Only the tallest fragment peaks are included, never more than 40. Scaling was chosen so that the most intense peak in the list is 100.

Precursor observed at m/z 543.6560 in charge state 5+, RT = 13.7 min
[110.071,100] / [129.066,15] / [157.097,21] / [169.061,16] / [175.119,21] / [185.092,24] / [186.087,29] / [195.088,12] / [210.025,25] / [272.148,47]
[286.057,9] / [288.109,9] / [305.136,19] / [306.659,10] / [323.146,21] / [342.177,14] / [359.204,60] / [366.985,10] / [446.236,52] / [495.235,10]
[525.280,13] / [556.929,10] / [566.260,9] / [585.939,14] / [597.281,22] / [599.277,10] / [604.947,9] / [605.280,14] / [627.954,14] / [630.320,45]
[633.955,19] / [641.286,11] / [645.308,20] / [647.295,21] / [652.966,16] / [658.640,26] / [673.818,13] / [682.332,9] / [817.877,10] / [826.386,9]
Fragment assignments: y1+ (175.119), y3+ (359.204), y4+ (446.236), y5++ (272.148), y6+ (630.320), b2+ (186.087), b3+ (323.146), b13++ (645.308), b14++ (673.818), b17+++ (556.929), b18+++ (585.939), b19+++ (604.947), b20+++ (633.955), b21+++ (652.966), y3-NH3+ (342.177), y5-H2O+ (525.280), y6-H2O++ (306.659), b2-NH3+ (169.061), b3-H2O+ (305.136), int SP-CO (157.097), int SP (185.092), int HG (195.088), imm H (110.071), b19+++ 13C (605.280)
Proposed peptide: GQHGSGSRQSLGHGQHGSGSGQSPSPSR
Certainty: high, 99%
Chemical formula: C106H168N44O41; Theoretical neutral mass: 2713.2414 Da; Error: +0.8 ppm; Backbone bonds with an ion: 14 of 27; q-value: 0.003; From protein: Hornerin (HRNR, Q86YZ3); Specificity: one end was not made by the enzyme

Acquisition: Species in the dataset: Acyrthosiphon pisum and Mus musculus. Sample conditions: material: tissue membrane protein fraction (pooled TMT mix of six tissues); tmt channels: kidney, heart, brain, liver, brown adipose tissue, white adipose tissue (2 replicates each), tissue mixture; extract: SDC-ACE enriched de-palmitoylated peptides; method: TMTpro labelling, high pH RP fractionation, Orbitrap Exploris 480, HCD; fraction: high pH fraction 02. Protease: trypsin. The method of fragmentation was HCD.